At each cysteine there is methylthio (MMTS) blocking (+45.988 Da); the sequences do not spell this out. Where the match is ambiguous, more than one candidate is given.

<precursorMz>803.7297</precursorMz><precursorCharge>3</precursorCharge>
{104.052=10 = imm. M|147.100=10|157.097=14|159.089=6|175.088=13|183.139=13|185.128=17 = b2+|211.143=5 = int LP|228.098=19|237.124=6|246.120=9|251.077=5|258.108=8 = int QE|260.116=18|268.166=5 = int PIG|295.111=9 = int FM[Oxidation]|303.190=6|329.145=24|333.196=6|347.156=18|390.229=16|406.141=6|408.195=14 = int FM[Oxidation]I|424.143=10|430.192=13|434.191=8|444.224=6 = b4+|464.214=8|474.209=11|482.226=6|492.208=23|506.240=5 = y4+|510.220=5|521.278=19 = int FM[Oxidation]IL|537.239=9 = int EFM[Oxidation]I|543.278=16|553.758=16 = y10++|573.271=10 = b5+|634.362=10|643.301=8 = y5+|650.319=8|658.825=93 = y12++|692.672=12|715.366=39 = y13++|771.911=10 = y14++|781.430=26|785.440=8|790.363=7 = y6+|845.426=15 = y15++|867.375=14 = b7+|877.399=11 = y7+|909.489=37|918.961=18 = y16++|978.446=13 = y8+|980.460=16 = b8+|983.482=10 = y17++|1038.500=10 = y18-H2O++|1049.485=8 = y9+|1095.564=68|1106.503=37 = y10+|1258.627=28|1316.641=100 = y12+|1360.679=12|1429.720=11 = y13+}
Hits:
  LAMQEFM[Oxidation]ILPIGATSFHEAMR (confidence 99%)
Share of listed intensity explained: 53%; Bond coverage: 14 of 20; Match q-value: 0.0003; From protein: Enolase (HPBE_LOCUS19274, A0A183GB30); Position in protein: 163-183; Observed mass: 2408.167 Da; Residues the ladder does not order: L1-A2, M3-Q4, P10-I11, E18-R21

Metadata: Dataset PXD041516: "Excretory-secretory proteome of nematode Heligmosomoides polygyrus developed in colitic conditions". Source organism: Heligmosomoides polygyrus bakeri. Sample conditions: material: excretory-secretory products; time: L4 stage (6 days post infection). Cleavage enzyme: trypsin. Instrument for these spectra: LTQ Orbitrap Elite.